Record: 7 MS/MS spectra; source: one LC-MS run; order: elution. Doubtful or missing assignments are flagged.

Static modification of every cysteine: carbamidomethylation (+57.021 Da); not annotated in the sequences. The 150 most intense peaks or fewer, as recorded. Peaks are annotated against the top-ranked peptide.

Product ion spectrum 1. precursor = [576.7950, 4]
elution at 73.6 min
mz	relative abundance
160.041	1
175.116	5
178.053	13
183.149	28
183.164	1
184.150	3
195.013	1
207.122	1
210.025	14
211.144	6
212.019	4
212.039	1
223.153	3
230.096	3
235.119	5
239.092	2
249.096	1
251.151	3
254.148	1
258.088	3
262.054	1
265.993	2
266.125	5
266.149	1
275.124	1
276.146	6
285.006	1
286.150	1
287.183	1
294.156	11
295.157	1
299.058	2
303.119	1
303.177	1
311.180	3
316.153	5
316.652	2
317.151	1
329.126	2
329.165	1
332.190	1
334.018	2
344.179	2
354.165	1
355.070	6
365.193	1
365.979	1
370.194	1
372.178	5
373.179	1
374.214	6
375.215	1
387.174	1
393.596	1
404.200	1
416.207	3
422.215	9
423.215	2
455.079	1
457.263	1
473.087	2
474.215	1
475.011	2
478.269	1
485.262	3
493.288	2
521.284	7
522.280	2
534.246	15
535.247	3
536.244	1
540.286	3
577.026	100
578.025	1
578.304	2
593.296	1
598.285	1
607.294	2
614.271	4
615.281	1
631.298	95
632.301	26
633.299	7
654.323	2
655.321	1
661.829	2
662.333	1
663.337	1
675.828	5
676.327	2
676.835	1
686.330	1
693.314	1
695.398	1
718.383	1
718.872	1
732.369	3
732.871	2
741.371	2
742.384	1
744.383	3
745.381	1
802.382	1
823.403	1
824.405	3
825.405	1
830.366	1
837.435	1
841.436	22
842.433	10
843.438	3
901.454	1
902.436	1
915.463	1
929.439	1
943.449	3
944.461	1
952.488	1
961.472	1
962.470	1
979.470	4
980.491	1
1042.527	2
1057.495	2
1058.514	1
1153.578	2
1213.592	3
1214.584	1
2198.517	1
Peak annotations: 175.116 is y1, 183.149 is LP-CO internal, 184.150 is LP-CO internal M+1, 207.122 is HP-CO internal, 211.144 is LP internal, 235.119 is HP internal, 251.151 is HL internal, 266.125 is HQ internal, 275.124 is HH internal, 276.146 is b3-H2O, 286.150 is y2-NH3, 294.156 is b3, 295.157 is b3 M+1, 303.177 is y2, 316.153 is y5^2+, 316.652 is y5^2+ M+1, 317.151 is y5^2+ M+2, 329.126 is PCA internal, 365.193 is VHQ internal, 372.178 is HPH internal, 373.179 is HPH internal M+1, 374.214 is y3, 375.215 is y3 M+1, 404.200 is b4-H2O, 422.215 is b4, 423.215 is b4 M+1, 485.262 is PHHL internal, 493.288 is a5, 521.284 is b5, 534.246 is y4, 535.247 is y4 M+1, 598.285 is b11-H2O^2+, 607.294 is b11^2+, 614.271 is y5-NH3, 631.298 is y5, 632.301 is y5 M+1, 633.299 is y5 M+2, 675.828 is b12^2+, 676.327 is b12^2+ M+1, 676.835 is b12^2+ M+2, 695.398 is PHHLPI internal, 732.369 is b13^2+, 732.871 is b13^2+ M+1, 741.371 is b7, 744.383 is y6, 745.381 is y6 M+1, 824.405 is b8-H2O, 825.405 is b8-H2O M+1, 837.435 is b15^2+, 841.436 is y7, 842.433 is y7 M+1, 843.438 is y7 M+2, 961.472 is b9-H2O, 962.470 is b9-H2O M+1, 979.470 is b9, 1058.514 is b10-H2O, 1213.592 is b11
Proposed peptide: GVHQVGYTHPHHLPIPCAQR
Posterior probability: 99%

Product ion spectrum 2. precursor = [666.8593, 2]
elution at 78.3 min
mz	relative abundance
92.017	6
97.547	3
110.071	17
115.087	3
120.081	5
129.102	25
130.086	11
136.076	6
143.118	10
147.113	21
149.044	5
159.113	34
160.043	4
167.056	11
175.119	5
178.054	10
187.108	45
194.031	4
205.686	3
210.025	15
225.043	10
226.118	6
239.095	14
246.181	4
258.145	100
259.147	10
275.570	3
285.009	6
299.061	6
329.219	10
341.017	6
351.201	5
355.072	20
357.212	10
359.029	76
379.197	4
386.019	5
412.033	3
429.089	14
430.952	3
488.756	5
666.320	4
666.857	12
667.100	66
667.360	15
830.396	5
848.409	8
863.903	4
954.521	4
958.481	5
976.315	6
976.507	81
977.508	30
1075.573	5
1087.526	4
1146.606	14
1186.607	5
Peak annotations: 129.102 is y1-H2O, 130.086 is y1-NH3, 147.113 is y1, 159.113 is a2, 187.108 is b2, 246.181 is y2, 258.145 is b3, 259.147 is b3 M+1, 329.219 is y3-H2O, 357.212 is b4, 488.756 is y9^2+, 666.857 is p^2+, 667.360 is p^2+ M+1, 976.507 is y9, 977.508 is y9 M+1, 1075.573 is y10, 1087.526 is b11, 1146.606 is y11, 1186.607 is b12
Proposed peptide: SVAVPLGNPETVK with a sodium ion in place of a proton (+21.982 Da); the site is not settled
Posterior probability: 40%

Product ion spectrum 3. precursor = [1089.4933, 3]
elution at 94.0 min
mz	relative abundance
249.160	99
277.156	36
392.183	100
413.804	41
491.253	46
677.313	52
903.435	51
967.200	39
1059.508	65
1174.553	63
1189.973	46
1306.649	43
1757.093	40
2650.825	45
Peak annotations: 249.160 is a2, 277.156 is b2, 392.183 is b3, 491.253 is b4, 677.313 is b6, 903.435 is y7, 1059.508 is y9, 1174.553 is y10
Proposed peptide: YIDVADPNNEKASSSSSAGAGAN[+0.9840]GVDDHFLEK
Posterior probability: 55%

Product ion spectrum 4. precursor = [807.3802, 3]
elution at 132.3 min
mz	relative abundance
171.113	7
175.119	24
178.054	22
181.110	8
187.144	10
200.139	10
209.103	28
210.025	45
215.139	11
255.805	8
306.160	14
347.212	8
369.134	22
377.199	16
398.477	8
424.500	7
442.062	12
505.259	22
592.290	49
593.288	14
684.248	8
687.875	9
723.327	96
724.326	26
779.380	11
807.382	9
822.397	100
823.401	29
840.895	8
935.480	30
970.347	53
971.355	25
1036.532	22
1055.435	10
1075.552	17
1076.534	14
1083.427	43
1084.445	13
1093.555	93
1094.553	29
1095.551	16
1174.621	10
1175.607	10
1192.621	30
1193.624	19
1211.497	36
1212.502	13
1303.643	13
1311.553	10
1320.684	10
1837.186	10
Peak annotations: 171.113 is GL internal, 175.119 is y1, 181.110 is a2, 187.144 is TL-CO internal, 209.103 is b2, 215.139 is TL internal, 306.160 is y2, 369.134 is b3, 377.199 is y3, 505.259 is y4, 592.290 is y5, 593.288 is y5 M+1, 723.327 is y6, 724.326 is y6 M+1, 822.397 is y7, 823.401 is y7 M+1, 935.480 is y8, 1036.532 is y9, 1075.552 is y10-H2O, 1076.534 is y10-NH3, 1093.555 is y10, 1094.553 is y10 M+1, 1095.551 is y10 M+2, 1174.621 is y11-H2O, 1175.607 is y11-NH3, 1192.621 is y11, 1193.624 is y11 M+1, 1303.643 is y12-NH3, 1320.684 is y12
Proposed peptide: AHCW[+15.9949]EDNGLQVGTLVMSQAMR picked at isotope +1
Posterior probability: 90%

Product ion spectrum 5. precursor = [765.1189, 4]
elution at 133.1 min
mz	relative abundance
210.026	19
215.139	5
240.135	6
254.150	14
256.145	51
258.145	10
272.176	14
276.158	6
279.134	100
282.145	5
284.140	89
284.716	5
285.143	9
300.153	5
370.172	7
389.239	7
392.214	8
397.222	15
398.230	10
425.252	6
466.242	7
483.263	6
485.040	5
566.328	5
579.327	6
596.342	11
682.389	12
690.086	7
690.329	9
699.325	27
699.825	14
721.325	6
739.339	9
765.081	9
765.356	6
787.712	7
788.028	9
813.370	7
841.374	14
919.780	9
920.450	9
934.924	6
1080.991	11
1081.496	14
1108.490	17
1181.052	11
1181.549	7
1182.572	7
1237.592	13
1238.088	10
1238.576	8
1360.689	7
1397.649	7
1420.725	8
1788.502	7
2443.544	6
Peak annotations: 258.145 is y2-H2O, 276.158 is y2, 282.145 is b3-H2O, 300.153 is b3, 389.239 is y3, 397.222 is PWI internal, 690.086 is y22^4+, 690.329 is y11-H2O^2+, 699.325 is y11^2+, 699.825 is y11^2+ M+1, 787.712 is y19^3+, 813.370 is y13^2+, 841.374 is y6, 919.780 is y22^3+, 934.924 is y15^2+, 1080.991 is y17^2+, 1081.496 is y17^2+ M+1, 1181.052 is y19^2+, 1181.549 is y19^2+ M+1, 1237.592 is y20^2+, 1238.088 is y20^2+ M+1, 1397.649 is y11
Proposed peptide: EAVPWISLYEKDLDARDVDYCELEK picked at isotope +1
Posterior probability: 90%

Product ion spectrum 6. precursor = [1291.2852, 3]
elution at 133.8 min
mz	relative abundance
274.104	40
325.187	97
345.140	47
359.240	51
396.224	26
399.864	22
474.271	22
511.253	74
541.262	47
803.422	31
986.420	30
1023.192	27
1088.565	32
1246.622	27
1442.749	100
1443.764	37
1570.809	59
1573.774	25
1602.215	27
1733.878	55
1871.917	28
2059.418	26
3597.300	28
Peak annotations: 274.104 is b3, 325.187 is PVQ internal, 345.140 is b4, 359.240 is y3, 396.224 is APVQ internal, 474.271 is y4, 511.253 is PVQAD internal, 541.262 is b6, 803.422 is y7, 1088.565 is y10, 1246.622 is y12, 1442.749 is y14, 1443.764 is y14 M+1, 1570.809 is y16, 1733.878 is y17
Proposed peptide: DTGAPVQADCTVDGTGALASLHYGAPVSAADVTVEDALR picked at isotope +1
Posterior probability: 80%
Could also be: DTGAPVQ[+0.9840]ADCTVDGTGALASLHYGAPVSAADVTVEDALR (5%)
Either deamidation, or the instrument picked a heavier isotope.

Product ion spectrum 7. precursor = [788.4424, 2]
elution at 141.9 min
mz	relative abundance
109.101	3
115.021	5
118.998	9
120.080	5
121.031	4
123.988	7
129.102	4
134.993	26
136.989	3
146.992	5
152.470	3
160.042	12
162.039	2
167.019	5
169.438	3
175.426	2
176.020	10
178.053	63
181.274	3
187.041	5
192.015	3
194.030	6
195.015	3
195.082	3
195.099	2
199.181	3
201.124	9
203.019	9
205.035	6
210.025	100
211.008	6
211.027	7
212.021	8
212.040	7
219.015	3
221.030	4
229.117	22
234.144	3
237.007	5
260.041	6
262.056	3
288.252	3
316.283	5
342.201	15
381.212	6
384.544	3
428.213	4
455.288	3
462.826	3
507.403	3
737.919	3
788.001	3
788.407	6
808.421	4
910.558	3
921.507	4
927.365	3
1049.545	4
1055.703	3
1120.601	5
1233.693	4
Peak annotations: 120.080 is immonium F, 129.102 is y1-H2O, 201.124 is a2, 229.117 is b2, 234.144 is y2, 342.201 is b3, 381.212 is y3, 455.288 is b4, 808.421 is y7, 921.507 is y8, 1049.545 is y9, 1120.601 is y10, 1233.693 is y11
Proposed peptide: DLIIAQLADQIFSK picked at isotope +1
Posterior probability: 99%

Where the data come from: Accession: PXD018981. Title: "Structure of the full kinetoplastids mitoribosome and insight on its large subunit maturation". The study's record names Leishmania tarentolae and Trypanosoma cruzi cruzi. Enzyme used for proteolysis: trypsin. Acquisition instrument: Q Exactive.